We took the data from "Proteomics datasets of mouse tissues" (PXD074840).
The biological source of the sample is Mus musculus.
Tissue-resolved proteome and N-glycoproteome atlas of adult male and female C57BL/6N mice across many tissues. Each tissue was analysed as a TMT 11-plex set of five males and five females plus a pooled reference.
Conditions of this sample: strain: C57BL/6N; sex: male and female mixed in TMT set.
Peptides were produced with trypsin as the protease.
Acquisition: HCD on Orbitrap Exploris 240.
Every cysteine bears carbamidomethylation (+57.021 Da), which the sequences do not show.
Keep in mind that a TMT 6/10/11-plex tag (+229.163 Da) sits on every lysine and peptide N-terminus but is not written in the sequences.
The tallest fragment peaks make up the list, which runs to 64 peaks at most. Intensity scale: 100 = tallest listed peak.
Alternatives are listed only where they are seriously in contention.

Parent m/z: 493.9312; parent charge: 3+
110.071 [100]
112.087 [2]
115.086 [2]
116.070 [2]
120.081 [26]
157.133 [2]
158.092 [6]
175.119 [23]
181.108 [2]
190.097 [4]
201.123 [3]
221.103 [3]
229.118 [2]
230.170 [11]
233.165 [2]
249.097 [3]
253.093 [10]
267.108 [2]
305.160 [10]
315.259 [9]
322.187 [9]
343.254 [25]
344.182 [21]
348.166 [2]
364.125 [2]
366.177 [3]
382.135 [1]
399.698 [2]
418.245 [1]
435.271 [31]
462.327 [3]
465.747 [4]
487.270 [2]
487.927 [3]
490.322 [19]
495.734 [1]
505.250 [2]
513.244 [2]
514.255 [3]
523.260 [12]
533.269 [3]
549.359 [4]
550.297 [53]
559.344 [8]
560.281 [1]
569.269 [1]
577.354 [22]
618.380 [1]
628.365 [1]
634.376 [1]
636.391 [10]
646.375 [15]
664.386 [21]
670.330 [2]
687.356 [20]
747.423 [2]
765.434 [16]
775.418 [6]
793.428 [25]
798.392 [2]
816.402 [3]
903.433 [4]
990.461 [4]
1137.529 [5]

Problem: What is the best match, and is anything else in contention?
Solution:
  IFSSEHDIFR: 99%

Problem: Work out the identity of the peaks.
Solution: 175.119 [y1+], 322.187 [y2+], 435.271 [y3+], 550.297 [y4+], 687.356 [y5+], 344.182 [y5++], 816.402 [y6+], 903.433 [y7+], 990.461 [y8+], 495.734 [y8++], 1137.529 [y9+], 569.269 [y9++], 343.254 [b1+], 490.322 [b2+], 577.354 [b3+], 664.386 [b4+], 793.428 [b5+], 465.747 [b6++], 523.260 [b7++], 158.092 [y1-NH3+], 305.160 [y2-NH3+], 418.245 [y3-NH3+], 533.269 [y4-NH3+], 670.330 [y5-NH3+], 798.392 [y6-H2O+], 399.698 [y6-H2O++], 559.344 [b3-H2O+], 646.375 [b4-H2O+], 775.418 [b5-H2O+], 514.255 [b7-H2O++], 315.259 [a1+], 462.327 [a2+], 549.359 [a3+], 636.391 [a4+], 765.434 [a5+], 487.927 [parent-H2O+++], 201.123 [internal DI-CO], 229.118 [internal DI], 249.097 [internal EH-H2O], 253.093 [internal HD], 267.108 [internal EH], 364.125 [internal EHD-H2O], 366.177 [internal HDI], 382.135 [internal EHD], 513.244 [internal HDIF], 110.071 [H immonium], 112.087 [R-NH3 immonium], 120.081 [F immonium], 230.170 [cleaved tag]

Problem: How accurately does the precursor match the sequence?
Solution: Calculated m/z 493.9313 implies an error of -0.2 ppm.

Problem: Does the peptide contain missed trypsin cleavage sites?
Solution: No missed sites.

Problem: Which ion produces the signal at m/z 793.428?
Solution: m/z 793.428 is labelled b5+, which refers to the first 5 residues (IFSSE), charge 1+.

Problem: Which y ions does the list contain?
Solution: y1, y2, y3, y4, y5, y6, y7, y8 and y9.